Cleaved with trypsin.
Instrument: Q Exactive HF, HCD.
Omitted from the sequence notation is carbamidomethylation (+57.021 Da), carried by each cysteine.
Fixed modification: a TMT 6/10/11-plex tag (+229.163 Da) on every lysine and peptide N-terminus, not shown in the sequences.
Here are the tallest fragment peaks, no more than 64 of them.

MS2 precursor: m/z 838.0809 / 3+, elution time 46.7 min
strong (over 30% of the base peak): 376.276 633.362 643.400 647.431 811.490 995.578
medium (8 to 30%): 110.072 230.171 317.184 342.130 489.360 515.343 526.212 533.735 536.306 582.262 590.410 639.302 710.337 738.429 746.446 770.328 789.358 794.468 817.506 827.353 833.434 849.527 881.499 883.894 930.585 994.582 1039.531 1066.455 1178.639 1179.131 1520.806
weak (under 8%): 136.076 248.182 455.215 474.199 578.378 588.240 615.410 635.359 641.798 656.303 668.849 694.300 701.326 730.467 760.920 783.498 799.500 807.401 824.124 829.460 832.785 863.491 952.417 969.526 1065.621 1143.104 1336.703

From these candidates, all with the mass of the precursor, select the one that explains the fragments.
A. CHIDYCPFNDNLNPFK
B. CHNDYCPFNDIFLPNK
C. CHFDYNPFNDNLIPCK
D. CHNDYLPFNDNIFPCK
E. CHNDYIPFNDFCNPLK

C, namely CHFDYNPFNDNLIPCK.

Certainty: very high, 99%
Peak assignments: y1 at 376.276, y2 at 536.306, y3 at 633.362, y3++ at 317.184, y4 at 746.446, b4 at 789.358, b5 at 952.417, b6 at 1066.455, b6++ at 533.735, b7++ at 582.262, b10++ at 770.328, b11++ at 827.353, b12++ at 883.894, internal PFND at 474.199, internal PFNDN at 588.240, internal PFNDNL at 701.326, imm H at 110.072, imm Y at 136.076, tag ion at 230.171